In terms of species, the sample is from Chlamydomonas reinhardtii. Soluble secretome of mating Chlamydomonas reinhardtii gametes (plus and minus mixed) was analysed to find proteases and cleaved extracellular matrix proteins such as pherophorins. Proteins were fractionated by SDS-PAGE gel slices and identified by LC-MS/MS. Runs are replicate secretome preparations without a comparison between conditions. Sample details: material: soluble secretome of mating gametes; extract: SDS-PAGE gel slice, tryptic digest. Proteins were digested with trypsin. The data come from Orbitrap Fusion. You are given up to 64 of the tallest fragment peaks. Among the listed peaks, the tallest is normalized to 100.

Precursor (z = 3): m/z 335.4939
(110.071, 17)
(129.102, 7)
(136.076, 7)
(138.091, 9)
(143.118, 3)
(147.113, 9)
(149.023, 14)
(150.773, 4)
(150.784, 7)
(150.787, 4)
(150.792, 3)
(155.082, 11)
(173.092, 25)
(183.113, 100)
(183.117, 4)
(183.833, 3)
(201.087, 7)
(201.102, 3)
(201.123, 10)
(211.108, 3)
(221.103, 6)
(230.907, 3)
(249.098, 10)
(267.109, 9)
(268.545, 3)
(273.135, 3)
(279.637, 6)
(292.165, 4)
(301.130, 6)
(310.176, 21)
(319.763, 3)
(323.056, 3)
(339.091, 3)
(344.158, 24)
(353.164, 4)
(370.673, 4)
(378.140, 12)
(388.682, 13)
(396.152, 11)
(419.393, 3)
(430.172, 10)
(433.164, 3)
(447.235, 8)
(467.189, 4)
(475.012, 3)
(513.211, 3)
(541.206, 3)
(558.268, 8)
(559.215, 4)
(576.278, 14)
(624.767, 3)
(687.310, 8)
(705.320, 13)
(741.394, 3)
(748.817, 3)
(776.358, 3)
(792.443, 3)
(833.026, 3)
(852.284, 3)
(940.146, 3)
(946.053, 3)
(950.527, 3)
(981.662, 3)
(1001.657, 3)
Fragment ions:
ion	m/z
y1	147.113
y2	310.176
y3	447.235
y4	576.278
y5	705.320
y5^2+	353.164
y6	776.358
y6^2+	388.682
y1-18	129.102
y2-18	292.165
y4-18	558.268
y4-18^2+	279.637
y5-18	687.310
y5-18^2+	344.158
b2-18	211.108
a2	201.123
internal EEH-18	378.140
internal EEH	396.152
internal EHY	430.172
internal AEEH	467.189
internal EEHY	559.215
immonium H	110.071
immonium Y	136.076
Leading candidate: EVAEEHYK
Confidence in the match: 99%
Molecular formula: C44H65N11O16 | Precursor error: -1.2 ppm | Explained intensity: 42% | Cleavages seen: 6 of 7 | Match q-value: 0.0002 | Source protein: Nucleoside diphosphate kinase (CHLRE_07g325734v5, A0A2K3DJF1) | Location: 57-64 | Precursor neutral mass: 1003.460 Da | Order taken from the database: E1-V2